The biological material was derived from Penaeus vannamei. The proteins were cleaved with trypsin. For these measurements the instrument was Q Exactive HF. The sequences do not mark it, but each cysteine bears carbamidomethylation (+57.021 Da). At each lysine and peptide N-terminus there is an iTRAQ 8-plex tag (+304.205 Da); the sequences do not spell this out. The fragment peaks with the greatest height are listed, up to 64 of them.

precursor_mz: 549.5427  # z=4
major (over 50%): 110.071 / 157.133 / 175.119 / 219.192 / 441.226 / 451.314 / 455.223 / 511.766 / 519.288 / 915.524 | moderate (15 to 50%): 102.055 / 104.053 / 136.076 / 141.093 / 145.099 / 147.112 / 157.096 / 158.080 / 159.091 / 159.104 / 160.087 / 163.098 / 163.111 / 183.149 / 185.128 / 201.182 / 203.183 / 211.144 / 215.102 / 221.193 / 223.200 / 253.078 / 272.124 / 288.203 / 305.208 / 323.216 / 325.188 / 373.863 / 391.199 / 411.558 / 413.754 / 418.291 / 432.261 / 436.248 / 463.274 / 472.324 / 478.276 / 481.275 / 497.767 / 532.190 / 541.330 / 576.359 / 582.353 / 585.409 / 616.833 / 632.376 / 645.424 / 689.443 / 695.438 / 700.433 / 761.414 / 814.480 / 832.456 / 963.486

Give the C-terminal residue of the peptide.
The residue is arginine (R).

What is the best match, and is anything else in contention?
SHEGGHLPIMAEISSGLR [very strong, 99%]

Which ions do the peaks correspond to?
  175.119 y1
  288.203 y2
  432.261 y4
  519.288 y5
  632.376 y6
  761.414 y7
  832.456 y8
  963.486 y9
  455.223 b6 2+
  511.766 b7 2+
  373.863 b8 3+
  616.833 b9 2+
  411.558 b9 3+
  102.055 imm. E
  104.053 imm. M
  110.071 imm. H

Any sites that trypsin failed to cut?
None were missed.

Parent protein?
RNA-directed DNA polymerase (C7M84_000821, A0A423TVE1), residues 1312 to 1329; number of other genes with the same peptide: 1.